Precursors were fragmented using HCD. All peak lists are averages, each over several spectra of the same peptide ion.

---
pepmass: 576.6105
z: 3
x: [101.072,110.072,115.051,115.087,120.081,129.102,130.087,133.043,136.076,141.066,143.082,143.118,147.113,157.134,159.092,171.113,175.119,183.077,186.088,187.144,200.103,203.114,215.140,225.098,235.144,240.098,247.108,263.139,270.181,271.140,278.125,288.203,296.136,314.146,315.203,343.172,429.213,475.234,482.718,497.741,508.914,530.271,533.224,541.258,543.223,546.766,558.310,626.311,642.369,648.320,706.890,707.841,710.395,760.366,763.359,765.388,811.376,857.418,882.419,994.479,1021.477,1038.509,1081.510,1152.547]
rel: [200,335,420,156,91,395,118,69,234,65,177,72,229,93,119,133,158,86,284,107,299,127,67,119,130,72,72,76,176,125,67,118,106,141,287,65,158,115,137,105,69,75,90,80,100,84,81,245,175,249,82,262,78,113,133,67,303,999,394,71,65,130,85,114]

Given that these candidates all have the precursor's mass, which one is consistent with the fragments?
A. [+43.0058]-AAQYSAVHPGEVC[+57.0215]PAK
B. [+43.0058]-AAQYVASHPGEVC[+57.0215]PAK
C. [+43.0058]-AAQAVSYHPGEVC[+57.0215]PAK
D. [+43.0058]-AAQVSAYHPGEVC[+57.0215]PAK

B
b and y ion matches: 13 for A, 16 for B, 12 for C and 12 for D.

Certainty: firm
Peak assignments: 147.113 (y1), 315.203 (y3), 475.234 (y4), 760.366 (y7), 857.418 (y8), 429.213 (y8(2+)), 994.479 (y9), 497.741 (y9(2+)), 1081.510 (y10), 541.258 (y10(2+)), 1152.547 (y11), 626.311 (y12(2+)), 707.841 (y13(2+)), 115.051 (b1), 186.088 (b2), 314.146 (b3), 129.102 (y1-H2O), 130.087 (y1-NH3), 343.172 (y6-H2O(2+)), 763.359 (y14-NH3(2+)), 296.136 (b3-H2O), 143.118 (internal VA-CO), 171.113 (internal VA), 200.103 (internal AQ), 225.098 (internal SH), 235.144 (internal YV-CO), 263.139 (internal YV), 543.223 (internal PGEVC[+57.0215]), 101.072 (immonium Q), 110.072 (immonium H), 133.043 (immonium C(cam)), 136.076 (immonium Y)